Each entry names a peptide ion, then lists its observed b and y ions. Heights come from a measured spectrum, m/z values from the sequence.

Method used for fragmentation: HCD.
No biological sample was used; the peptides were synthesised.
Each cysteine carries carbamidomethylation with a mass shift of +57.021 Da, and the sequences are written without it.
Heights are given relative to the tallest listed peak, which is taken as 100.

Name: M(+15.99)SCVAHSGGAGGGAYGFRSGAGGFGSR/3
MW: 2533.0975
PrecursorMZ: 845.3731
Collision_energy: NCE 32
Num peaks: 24
175.119 11 y1
235.075 9 b2
395.105 22 b3
494.174 5 b4
565.211 6 b5
573.227 3 b13 2+
580.284 5 y6
659.818 4 y13 2+
695.337 3 y14 2+
702.270 6 b6
708.342 6 y8
723.847 2 y15 2+
752.358 4 y16 2+
780.869 10 y17 2+
789.302 5 b7
795.374 8 y9
816.387 8 y18 2+
844.898 11 y19 2+
873.409 51 y20 2+
916.925 100 y21 2+
985.454 74 y22 2+
1020.973 55 y23 2+
1070.507 12 y24 2+
1150.522 5 y25 2+

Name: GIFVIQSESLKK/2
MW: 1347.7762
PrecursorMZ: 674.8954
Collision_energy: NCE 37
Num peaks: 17
147.113 23 y1
171.113 36 b2
275.208 22 y2
318.181 100 b3
388.292 7 y3
410.232 4 y7 2+
417.250 22 b4
466.774 6 y8 2+
475.324 21 y4
589.843 2 y10 2+
604.366 9 y5
691.398 39 y6
745.424 2 b7
819.457 36 y7
932.541 76 y8
1031.609 22 y9
1178.678 17 y10

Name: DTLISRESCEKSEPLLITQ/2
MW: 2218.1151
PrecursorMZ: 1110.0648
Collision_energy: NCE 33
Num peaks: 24
147.076 88 y1
217.082 28 b2
248.124 84 y2
330.166 39 b3
361.208 13 y3
443.250 21 b4
474.292 19 y4
660.317 15 b11 2+
684.429 39 y6
686.383 19 b6
703.833 36 b12 2+
768.354 81 b13 2+
815.426 29 b7
816.880 48 b14 2+
873.422 80 b15 2+
902.458 43 b8
929.964 99 b16 2+
986.506 64 b17 2+
1037.030 11 b18 2+
1062.488 35 b9
1191.531 100 b10
1319.626 56 b11
1406.658 15 b12
1535.701 31 b13

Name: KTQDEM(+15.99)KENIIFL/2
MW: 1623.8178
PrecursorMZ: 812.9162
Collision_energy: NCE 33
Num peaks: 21
132.102 6 y1
230.150 23 b2
279.170 98 y2
358.208 17 b3
375.160 1 b6 2+
392.254 4 y3
439.208 2 b7 2+
473.235 47 b4
503.729 21 b8 2+
560.751 83 b9 2+
602.278 30 b5
617.293 100 b10 2+
673.835 28 b11 2+
698.345 1 y11 2+
747.369 7 b12 2+
749.313 27 b6
877.408 14 b7
1006.451 12 b8
1120.494 14 b9
1233.578 14 b10
1346.662 4 b11

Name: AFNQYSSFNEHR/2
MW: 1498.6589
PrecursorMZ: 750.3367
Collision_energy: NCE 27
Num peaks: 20
175.119 11 y1
219.113 18 b2
312.178 20 y2
333.156 13 b3
441.220 7 y3
461.214 16 b4
555.263 13 y4
584.263 6 y9 2+
624.278 19 b5
641.284 30 y10 2+
702.332 16 y5
711.310 2 b6
714.818 9 y11 2+
789.364 34 y6
876.396 100 y7
1039.459 79 y8
1167.518 23 y9
1188.496 2 b10
1281.561 19 y10
1325.555 2 b11

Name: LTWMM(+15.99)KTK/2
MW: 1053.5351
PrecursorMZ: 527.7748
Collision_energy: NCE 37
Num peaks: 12
147.113 20 y1
215.139 42 b2
248.160 23 y2
327.669 2 y5 2+
376.255 35 y3
401.218 4 b3
420.709 22 y6 2+
471.233 21 y7 2+
523.291 43 y4
654.331 100 y5
840.411 56 y6
941.458 23 y7

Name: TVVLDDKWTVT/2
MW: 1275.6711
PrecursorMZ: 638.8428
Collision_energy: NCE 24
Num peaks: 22
120.066 22 y1
201.123 100 b2
219.134 19 y2
300.192 44 b3
320.182 2 y3
413.276 7 b4
479.256 3 b8 2+
506.261 1 y4
528.303 3 b5
529.779 11 b9 2+
538.785 10 y9 2+
579.314 5 b10 2+
634.356 2 y5
643.330 2 b6
749.383 5 y6
771.425 2 b7
864.410 19 y7
957.504 15 b8
977.494 23 y8
1058.552 23 b9
1076.562 32 y9
1157.620 6 b10

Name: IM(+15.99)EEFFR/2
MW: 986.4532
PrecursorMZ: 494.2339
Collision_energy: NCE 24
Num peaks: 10
175.119 6 y1
261.127 36 b2
322.187 6 y2
390.169 6 b3
437.692 44 y6 2+
469.256 13 y3
519.212 3 b4
598.298 17 y4
727.341 100 y5
874.376 37 y6